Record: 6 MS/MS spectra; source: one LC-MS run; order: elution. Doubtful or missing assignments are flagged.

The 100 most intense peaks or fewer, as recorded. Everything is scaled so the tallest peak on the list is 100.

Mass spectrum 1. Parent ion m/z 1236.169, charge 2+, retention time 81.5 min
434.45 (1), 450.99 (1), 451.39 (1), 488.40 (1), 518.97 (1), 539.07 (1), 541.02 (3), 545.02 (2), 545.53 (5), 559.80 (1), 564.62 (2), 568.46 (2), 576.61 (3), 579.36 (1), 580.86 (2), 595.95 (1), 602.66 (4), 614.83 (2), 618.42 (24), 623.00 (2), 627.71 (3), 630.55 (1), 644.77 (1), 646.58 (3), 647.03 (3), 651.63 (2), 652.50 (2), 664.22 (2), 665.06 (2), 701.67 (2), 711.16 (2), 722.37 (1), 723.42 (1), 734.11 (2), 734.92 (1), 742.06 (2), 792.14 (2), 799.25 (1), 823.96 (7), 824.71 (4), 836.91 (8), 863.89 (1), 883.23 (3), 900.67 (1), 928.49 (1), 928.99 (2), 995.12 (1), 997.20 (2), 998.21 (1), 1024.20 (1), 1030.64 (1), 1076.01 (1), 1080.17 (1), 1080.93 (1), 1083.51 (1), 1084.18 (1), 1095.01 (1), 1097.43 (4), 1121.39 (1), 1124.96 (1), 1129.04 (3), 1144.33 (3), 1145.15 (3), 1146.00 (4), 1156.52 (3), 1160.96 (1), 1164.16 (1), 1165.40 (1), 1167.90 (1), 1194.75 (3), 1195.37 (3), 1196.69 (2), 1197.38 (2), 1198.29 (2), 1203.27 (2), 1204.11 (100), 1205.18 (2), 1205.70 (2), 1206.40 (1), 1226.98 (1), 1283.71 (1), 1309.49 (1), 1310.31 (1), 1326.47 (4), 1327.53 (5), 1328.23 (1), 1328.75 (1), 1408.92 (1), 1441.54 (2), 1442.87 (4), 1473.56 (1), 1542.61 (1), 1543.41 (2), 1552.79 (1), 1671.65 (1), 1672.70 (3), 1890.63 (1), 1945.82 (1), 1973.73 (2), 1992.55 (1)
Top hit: (tmtpro)-EM(ox)FAETDETVNK(tmtpro)K(tmtpro) picked at isotope +1
P(correct): 60%
Other possibilities: (tmtpro)-EM(ox)FAETDETVN(deam)K(tmtpro)K(tmtpro) - 25%
The 1 Da shift has two readings: isotope or deamidation.
Ions assigned, assuming the first:
ion	m/z
y9^2	836.91
y6	1326.47
b7	1144.33
y2	883.23
b7 iso1	1145.15
b2	580.86

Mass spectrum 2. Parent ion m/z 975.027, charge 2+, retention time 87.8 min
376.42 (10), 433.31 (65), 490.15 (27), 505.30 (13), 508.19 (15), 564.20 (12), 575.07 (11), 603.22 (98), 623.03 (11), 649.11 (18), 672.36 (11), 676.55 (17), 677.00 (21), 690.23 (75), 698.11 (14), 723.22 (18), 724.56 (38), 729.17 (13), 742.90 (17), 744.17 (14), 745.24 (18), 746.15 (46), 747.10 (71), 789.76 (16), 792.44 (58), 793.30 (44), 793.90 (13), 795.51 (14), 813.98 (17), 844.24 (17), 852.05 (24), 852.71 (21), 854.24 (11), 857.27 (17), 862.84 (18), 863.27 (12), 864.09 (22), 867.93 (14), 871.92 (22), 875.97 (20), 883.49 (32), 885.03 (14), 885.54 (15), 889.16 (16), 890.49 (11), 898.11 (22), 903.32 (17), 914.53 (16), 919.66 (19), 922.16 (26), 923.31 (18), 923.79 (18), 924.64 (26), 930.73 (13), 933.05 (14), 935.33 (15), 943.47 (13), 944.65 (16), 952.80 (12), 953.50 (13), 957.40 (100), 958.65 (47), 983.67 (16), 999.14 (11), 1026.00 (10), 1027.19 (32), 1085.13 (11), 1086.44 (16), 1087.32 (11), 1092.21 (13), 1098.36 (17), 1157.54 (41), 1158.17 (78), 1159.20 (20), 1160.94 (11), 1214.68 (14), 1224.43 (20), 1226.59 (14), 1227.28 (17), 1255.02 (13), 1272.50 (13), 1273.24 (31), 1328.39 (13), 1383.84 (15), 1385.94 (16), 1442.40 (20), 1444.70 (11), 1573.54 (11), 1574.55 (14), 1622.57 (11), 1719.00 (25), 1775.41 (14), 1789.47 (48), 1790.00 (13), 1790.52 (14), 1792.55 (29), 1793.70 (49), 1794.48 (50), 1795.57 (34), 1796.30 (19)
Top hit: (tmtpro)-ATSIDAYAETNGK(tmtpro)
P(correct): 85%
Ions assigned:
ion	m/z
y1-H2O	433.31
b5	792.44
y8	1157.54
y4	723.22
y7	1086.44
y2	508.19
b9	1226.59
y9	1272.50
b3	564.20
b6	863.27
y7 iso1	1087.32

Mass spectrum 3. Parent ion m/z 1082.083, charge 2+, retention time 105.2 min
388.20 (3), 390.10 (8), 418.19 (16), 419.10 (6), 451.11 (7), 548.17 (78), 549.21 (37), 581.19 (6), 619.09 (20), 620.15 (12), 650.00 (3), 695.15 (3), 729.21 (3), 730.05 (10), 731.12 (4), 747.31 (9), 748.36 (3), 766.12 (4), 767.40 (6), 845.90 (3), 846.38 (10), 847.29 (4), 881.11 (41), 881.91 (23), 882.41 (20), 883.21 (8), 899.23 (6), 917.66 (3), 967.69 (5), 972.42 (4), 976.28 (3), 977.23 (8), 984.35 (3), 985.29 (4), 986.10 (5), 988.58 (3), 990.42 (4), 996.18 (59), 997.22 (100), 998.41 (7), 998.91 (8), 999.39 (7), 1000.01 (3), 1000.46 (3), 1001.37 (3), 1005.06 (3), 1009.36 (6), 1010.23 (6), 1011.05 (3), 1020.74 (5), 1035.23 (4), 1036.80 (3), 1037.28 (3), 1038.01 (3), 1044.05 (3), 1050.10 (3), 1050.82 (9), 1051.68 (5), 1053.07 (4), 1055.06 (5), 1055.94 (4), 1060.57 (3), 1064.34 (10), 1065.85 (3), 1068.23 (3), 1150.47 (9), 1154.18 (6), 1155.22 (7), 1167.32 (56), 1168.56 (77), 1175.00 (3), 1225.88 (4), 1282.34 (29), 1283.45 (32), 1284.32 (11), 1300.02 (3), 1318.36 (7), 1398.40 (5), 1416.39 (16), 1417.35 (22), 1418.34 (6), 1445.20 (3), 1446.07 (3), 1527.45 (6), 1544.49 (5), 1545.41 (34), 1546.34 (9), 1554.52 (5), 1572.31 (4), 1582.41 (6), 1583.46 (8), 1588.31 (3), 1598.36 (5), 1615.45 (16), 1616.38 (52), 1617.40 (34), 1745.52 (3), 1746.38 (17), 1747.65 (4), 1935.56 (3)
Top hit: (tmtpro)-IYGGADN(deam)GTYVQAPK(tmtpro)
P(correct): 98%
Ions assigned:
ion	m/z
y2	548.17
b7	996.18
y8	1167.32
b6	881.11
y2 iso1	549.21
y9	1282.34
y3	619.09
b11	1416.39
b13	1615.45
b1	418.19
y4-NH3	730.05
y5	846.38
y4	747.31
y8-NH3	1150.47
a1	390.10
y1	451.11
b9	1154.18
b12-NH3	1527.45
y13	1582.41
y6	1009.36
b2	581.19
b1 iso1	419.10
b11-H2O	1398.40
b12	1544.49
b13-NH3	1598.36
y5 iso1	847.29
b8-H2O	1035.23
b5	766.12
b8	1053.07
y4-NH3 iso1	731.12
y4 iso1	748.36
b4	695.15
y4-H2O	729.21
y14	1745.52

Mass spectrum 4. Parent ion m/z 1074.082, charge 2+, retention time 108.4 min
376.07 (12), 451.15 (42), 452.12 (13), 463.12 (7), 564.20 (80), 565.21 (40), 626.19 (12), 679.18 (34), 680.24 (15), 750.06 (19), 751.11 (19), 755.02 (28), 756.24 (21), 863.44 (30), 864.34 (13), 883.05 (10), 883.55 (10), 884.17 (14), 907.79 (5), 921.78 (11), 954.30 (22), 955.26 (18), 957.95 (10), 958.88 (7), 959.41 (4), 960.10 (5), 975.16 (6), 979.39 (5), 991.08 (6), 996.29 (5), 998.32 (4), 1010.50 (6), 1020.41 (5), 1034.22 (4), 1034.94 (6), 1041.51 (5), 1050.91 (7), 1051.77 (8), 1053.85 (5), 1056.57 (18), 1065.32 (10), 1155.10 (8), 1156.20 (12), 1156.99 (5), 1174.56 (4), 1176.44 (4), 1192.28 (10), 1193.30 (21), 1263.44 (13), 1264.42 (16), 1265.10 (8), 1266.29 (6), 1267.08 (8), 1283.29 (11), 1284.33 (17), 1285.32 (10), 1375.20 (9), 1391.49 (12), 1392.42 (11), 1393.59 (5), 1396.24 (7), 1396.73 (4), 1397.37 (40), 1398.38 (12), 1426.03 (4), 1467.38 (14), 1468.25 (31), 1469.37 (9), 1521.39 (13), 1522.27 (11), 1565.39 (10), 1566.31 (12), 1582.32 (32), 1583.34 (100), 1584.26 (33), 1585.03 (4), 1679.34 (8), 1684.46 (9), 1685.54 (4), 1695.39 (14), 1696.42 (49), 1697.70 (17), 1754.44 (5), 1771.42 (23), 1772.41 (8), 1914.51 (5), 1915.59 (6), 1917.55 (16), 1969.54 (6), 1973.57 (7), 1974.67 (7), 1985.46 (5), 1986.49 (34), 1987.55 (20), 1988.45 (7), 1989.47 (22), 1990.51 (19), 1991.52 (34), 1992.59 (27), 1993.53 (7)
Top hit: (tmtpro)-ASYEQANSQLADLK(tmtpro) picked at isotope +1
P(correct): 80%
Other possibilities: (tmtpro)-ASYEQANSQ(deam)LADLK(tmtpro) - 5%
Ions assigned, assuming the first:
ion	m/z
y2	564.20
y1	451.15
y2 iso1	565.21
y3	679.18
b12	1582.32
y5	863.44
b4	755.02
b6	954.30
y4	750.06
y3 iso1	680.24
b11	1467.38
y9	1263.44
y1 iso1	452.12
y5 iso1	864.34
b1	376.07
y10	1391.49
b3	626.19
y10 iso1	1392.42
b9	1283.29
b5	883.05
y8	1192.28
b2	463.12
y8-H2O	1174.56
b10	1396.73

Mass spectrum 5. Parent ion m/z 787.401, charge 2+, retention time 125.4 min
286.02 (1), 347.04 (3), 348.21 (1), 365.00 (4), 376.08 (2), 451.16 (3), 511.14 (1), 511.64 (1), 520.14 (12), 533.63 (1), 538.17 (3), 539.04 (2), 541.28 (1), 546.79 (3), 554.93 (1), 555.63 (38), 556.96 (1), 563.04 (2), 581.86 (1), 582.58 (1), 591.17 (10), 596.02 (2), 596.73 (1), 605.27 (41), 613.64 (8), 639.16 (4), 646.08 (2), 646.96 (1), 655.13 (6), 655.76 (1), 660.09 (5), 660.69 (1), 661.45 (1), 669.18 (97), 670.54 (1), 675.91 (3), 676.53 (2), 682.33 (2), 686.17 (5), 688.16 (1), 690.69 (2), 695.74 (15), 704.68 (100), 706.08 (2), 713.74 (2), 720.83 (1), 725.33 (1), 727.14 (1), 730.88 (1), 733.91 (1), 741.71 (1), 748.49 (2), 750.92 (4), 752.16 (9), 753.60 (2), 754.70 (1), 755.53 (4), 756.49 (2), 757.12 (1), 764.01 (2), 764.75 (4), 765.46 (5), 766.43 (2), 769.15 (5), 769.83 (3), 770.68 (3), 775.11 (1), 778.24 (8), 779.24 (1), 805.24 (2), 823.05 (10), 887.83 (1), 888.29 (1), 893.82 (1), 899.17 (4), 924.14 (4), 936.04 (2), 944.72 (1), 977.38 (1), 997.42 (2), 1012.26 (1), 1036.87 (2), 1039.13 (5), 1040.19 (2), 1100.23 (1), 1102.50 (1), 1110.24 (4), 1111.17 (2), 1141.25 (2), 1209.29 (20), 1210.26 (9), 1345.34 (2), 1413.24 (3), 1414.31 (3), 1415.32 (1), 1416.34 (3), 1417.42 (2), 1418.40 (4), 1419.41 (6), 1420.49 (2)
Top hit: (tmtpro)-AYFHTDAVQAF
P(correct): 99%
Ions assigned:
ion	m/z
b10^2	704.68
b9^2	669.18
b8^2	605.27
b7^2	555.63
b8	1209.29
b10-H2O^2	695.74
b6^2	520.14
b4	823.05
y10-NH3^2 or y10-H2O^2	591.17
b8 iso1	1210.26
precursor-H2O^2	778.24
b6	1039.13
b3	686.17
y7	750.92
y3	365.00
b7	1110.24
b5	924.14
b4-H2O	805.24
b7 iso1	1111.17
b6 iso1	1040.19

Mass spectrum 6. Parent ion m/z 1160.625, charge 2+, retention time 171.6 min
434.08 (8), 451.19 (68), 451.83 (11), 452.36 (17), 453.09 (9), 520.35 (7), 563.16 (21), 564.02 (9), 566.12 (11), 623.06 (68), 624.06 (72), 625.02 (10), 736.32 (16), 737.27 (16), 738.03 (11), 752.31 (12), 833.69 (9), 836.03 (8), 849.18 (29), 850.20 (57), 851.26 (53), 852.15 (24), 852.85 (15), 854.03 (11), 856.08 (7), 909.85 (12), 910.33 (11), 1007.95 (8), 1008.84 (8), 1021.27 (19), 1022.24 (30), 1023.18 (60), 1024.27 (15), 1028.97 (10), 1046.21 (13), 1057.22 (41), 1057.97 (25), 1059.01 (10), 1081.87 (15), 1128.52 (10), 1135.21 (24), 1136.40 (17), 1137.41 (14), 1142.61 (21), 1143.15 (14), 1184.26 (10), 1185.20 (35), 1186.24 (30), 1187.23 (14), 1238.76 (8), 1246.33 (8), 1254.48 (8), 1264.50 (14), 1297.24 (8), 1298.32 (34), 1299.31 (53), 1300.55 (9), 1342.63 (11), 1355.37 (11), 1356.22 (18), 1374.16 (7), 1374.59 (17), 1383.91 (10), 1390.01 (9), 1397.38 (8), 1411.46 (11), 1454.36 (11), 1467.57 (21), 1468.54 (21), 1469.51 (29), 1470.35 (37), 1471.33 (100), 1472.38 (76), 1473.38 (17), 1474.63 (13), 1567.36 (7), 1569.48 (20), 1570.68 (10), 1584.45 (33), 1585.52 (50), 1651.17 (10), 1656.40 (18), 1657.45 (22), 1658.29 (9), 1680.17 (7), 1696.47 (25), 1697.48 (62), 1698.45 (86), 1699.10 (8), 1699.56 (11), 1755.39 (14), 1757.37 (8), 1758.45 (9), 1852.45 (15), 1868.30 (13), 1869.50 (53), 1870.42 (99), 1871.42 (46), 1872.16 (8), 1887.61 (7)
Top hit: (tmtpro)-EETSTGFQLGDLIGDK(tmtpro) picked at isotope +2
P(correct): 70%
Ions assigned:
ion	m/z
y3	623.06
y1	451.19
b11	1469.51
y5	849.18
b2	563.16
y7	1021.27
y4	736.32
y2	566.12
b8	1184.26
b2 iso1	564.02

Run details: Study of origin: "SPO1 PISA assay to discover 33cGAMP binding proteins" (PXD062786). The sample was obtained from Bacillus phage SPO1. The sample: material: phage-infected cell lysate; extract: soluble protein after heat treatment (PISA); multiplexed conditions: buffer control, 3′3′-cGAMP 200 µM, 3′3′-cGG 200 µM; heat gradient 48–58 °C. Proteins were digested with trypsin. How were the spectra acquired? On Orbitrap Eclipse, using CID. Fragment masses are of low resolution, good to about 0.5 m/z.